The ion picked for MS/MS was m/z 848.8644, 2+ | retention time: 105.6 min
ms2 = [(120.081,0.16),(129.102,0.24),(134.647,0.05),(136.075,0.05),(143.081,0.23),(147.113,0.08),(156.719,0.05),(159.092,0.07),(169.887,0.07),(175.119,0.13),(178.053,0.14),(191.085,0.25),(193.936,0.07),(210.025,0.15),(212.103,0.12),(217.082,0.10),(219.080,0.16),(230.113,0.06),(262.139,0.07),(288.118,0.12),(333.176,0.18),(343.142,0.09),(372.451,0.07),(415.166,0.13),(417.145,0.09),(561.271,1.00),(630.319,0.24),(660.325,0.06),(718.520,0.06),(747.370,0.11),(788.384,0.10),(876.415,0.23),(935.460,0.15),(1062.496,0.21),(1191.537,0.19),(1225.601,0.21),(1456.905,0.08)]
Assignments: y(1) 147.113 | y(2) 262.139 | y(3) 333.176 | y(5) 561.271 | y(7) 747.370 | y(8) 876.415 | y(9) 1062.496 | y(10) 1191.537 | b(2) 219.080 | y(1)-H2O 129.102 | b(4)-H2O 417.145 | a(2) 191.085 | int. TD 217.082 | int. TDA 288.118 | int. PMAD 415.166 | immonium W 159.092
Possible sequences:
1. SMTDAEWESVPMADK (prob. 99%)
Molecular formula: C71H109N17O27S2 | Theoretical neutral mass: 1695.7120 Da | Bond coverage: 9 of 14 | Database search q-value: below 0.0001 | Neutral mass: 1695.714 Da | Residues whose order the peaks leave open: S1-M2, T3-A5, S9-V10, P11-M12

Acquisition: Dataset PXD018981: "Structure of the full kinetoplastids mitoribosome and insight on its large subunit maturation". Species in the dataset: Leishmania tarentolae and Trypanosoma cruzi cruzi. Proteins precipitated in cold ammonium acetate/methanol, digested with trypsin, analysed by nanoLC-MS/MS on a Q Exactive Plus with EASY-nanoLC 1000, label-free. The protease used was trypsin. Fragmentation = HCD.